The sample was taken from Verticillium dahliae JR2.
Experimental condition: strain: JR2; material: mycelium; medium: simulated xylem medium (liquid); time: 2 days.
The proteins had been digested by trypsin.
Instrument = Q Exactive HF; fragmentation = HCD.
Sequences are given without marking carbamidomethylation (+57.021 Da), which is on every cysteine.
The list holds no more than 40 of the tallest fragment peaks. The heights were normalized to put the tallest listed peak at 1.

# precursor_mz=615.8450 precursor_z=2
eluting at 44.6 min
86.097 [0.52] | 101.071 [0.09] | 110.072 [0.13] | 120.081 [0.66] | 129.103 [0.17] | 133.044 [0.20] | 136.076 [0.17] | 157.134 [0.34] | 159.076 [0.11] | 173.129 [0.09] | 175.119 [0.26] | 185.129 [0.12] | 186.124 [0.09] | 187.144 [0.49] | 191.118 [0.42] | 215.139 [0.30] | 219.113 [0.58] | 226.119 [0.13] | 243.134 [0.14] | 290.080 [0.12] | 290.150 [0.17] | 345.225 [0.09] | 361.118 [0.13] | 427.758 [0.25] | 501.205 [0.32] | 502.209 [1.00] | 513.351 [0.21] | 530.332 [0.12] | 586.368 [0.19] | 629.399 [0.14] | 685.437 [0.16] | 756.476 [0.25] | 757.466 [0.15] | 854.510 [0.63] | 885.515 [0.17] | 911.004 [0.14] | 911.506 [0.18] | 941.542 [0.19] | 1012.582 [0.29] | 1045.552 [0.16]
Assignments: y1 +R at 175.119, y4 +LIE at 530.332, y5 +V at 629.399, y7 +PQ at 854.510, y7++ at 427.758, y8 +S at 941.542, y9 +A at 1012.582, b2 +FA at 219.113, b3 +A at 290.150, a2 at 191.118, AS internal at 159.076, IE-CO internal at 215.139, PQ internal at 226.119, IE internal at 243.134, L/I immonium at 86.097, Q immonium at 101.071, F immonium at 120.081
First choice: FAASPQVLIER
Estimated probability: 0.99
Close rivals: -
PTMs: none; Calculated monoisotopic mass: 1229.6768 Da; Precursor error: -1.1 ppm; Share of listed intensity explained: 50%; Bond coverage: 6 of 10; Termini: one end was not made by the enzyme